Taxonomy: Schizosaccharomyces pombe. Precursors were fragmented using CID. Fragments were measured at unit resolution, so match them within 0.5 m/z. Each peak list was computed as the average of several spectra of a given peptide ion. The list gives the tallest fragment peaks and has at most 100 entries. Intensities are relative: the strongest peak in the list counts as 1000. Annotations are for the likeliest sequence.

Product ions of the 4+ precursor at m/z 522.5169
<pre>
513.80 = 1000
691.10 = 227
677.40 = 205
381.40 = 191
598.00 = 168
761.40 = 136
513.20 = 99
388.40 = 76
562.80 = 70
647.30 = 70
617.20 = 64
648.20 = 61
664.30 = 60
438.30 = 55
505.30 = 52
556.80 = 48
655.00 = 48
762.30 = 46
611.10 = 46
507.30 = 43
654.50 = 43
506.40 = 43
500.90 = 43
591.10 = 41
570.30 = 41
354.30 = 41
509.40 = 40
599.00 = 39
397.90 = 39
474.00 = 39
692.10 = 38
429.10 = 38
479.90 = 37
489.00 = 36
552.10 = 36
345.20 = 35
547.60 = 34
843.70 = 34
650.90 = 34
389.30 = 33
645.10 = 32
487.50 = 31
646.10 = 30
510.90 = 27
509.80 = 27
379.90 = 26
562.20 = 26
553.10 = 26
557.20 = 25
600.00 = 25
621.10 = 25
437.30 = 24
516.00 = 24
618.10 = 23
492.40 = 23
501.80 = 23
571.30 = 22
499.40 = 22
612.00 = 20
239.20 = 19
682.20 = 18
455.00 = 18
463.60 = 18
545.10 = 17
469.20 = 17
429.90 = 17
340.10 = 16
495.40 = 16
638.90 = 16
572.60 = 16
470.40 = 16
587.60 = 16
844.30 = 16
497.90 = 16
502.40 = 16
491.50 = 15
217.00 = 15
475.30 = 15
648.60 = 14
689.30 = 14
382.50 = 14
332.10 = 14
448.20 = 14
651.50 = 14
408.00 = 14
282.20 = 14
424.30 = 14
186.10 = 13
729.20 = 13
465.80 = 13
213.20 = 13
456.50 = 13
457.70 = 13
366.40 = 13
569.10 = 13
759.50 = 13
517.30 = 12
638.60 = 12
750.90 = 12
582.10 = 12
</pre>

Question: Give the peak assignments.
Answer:
m/z 761.40: y6
m/z 598.00: y10++
m/z 691.10: y12++
m/z 570.30: b5
m/z 381.40: y6++ or b10+++
m/z 762.30: y6 isotope

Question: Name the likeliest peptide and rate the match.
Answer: HTYPAHSVTFGKPFEVNR
Posterior probability: 99%
Competing matches: -

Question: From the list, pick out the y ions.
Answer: y6, y10 and y12.

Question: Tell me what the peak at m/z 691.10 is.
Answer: m/z 691.10, ion y12++, the last 12 residues (SVTFGKPFEVNR), charge 2+.